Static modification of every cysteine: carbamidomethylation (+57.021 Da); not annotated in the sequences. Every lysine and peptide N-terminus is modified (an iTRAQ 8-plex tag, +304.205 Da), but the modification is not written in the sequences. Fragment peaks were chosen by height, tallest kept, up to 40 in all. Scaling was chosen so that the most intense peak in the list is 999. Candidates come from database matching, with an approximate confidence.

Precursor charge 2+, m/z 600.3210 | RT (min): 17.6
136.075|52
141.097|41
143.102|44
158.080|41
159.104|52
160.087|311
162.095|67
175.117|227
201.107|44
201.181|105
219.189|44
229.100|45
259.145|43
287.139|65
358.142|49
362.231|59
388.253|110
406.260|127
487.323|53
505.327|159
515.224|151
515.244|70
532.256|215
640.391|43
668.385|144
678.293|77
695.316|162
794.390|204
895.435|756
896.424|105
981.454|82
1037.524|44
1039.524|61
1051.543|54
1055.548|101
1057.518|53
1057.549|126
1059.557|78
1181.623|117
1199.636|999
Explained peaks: 175.117 [y1 +R], 532.256 [y4 +PME], 695.316 [y5 +Y], 794.390 [y6 +V], 406.260 [b1 +T], 505.327 [b2 +V], 668.385 [b3 +Y], 287.139 [y2-NH3], 515.224 [y4-NH3], 678.293 [y5-NH3], 487.323 [b2-H2O], 640.391 [a3], 1199.636 [prec], 358.142 [internal-PME], 136.075 [Imm-Y]
Matches:
* TVYPMER - very high
Modifications: only the fixed ones
Chemical formula: C46[13C]7H86N13[15N]O15S
Calculated monoisotopic mass: 1198.6323 Da
Precursor mass error: -4.0 ppm
Matched intensity: 51%
Bonds covered: 4 of 6
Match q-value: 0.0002

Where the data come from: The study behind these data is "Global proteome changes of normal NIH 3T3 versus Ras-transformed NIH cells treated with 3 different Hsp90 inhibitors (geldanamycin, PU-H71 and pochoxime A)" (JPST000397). The sample under study is from Mus musculus. The sample: material: cultured fibroblast cells; time: 24 h treatment; medium: DMEM with 10% fetal bovine serum; mixed in run: normal NIH-3T3 and Ras-transformed NIH-3T3 cells treated with vehicle (DMSO), geldanamycin, PU-H71 or pochoxime A. The proteins underwent trypsin digestion. The spectra were recorded on TripleTOF 5600.